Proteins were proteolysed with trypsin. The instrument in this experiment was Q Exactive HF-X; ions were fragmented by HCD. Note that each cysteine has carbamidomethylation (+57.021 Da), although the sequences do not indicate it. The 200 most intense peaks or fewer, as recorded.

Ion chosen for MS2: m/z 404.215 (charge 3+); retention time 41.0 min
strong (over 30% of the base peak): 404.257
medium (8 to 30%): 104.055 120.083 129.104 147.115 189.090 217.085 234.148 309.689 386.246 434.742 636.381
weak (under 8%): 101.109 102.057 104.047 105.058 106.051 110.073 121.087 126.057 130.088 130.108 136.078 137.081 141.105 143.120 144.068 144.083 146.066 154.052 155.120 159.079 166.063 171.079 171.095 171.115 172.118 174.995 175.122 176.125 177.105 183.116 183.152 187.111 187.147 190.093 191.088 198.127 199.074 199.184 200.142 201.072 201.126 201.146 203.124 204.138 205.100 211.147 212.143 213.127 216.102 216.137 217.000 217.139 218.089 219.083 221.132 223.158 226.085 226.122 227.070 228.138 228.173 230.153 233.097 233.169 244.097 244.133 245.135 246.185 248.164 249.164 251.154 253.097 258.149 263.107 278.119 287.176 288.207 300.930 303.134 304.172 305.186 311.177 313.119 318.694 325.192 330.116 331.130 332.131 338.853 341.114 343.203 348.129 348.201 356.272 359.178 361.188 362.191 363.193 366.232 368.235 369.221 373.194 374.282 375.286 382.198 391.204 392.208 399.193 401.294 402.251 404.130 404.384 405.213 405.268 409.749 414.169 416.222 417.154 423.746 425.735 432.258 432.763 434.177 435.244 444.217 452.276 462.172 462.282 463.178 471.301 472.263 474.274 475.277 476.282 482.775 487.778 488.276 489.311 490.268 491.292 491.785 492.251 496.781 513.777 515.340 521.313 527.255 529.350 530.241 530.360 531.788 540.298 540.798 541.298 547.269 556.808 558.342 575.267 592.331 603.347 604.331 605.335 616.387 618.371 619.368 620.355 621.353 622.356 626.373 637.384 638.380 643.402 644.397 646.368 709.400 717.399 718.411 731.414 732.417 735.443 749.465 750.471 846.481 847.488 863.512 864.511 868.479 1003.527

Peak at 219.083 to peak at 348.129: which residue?
A gap of 129.046 fits glutamate (E), residue mass 129.043.

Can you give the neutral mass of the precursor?
1209.623 Da, i.e. (m/z − 1.00728) × 3.

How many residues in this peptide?
10 residues.

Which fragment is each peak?
y1 +K at 147.12, y2 +V at 246.19, y3 +K at 374.28, y4 +D at 489.31, y5 +F at 636.38, y5++ at 318.69, y6 +I at 749.47, y7 +N at 863.51, y7++ at 432.26, y8++ +E at 496.78, y9++ +S at 540.30, b2 +MS at 219.08, b3 +E at 348.13, b4 +N at 462.17, y1-H2O at 129.10, y1-NH3 at 130.09, y2-H2O at 228.17, y3-H2O at 356.27, y4-H2O at 471.30, y5-H2O at 618.37, y5-H2O++ at 309.69, y6-H2O++ at 366.23, y7-NH3 at 846.48, y7-NH3++ at 423.75, y8-H2O++ at 487.78, y9-NH3++ at 531.79, b2-H2O at 201.07, b3-H2O at 330.12, a2 at 191.09, a4 at 434.18, int. SEN-H2O at 313.12, int. SEN at 331.13, int. DKV at 343.20, int. FDK at 391.20, int. SENI at 444.22, Imm-K at 101.11, Imm-E at 102.06, Imm-M at 104.06, Imm-F at 120.08, Imm-M M+1 at 105.06, Imm-F M+1 at 121.09, y1-H2O M+1 at 130.11, int. SEN M+1 at 332.13, y3 M+1 at 375.29, int. FDK M+1 at 392.21, y7++ M+1 at 432.76, b4 M+1 at 463.18, y8-H2O++ M+1 at 488.28, y9++ M+1 at 540.80, y9++ M+2 at 541.30, y5-H2O M+1 at 619.37, y5 M+1 at 637.38, y6 M+1 at 750.47, y7-NH3 M+1 at 847.49, y7 M+1 at 864.51

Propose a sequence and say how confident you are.
MSENIFDKVK (confident)
Probably co-isolated: VMIHDTLNIR [z=3] - y1 at 175.12, y2 at 288.21, y3 at 402.25, y4 at 515.34, y5 at 616.39, y6 at 731.41, y7 at 868.48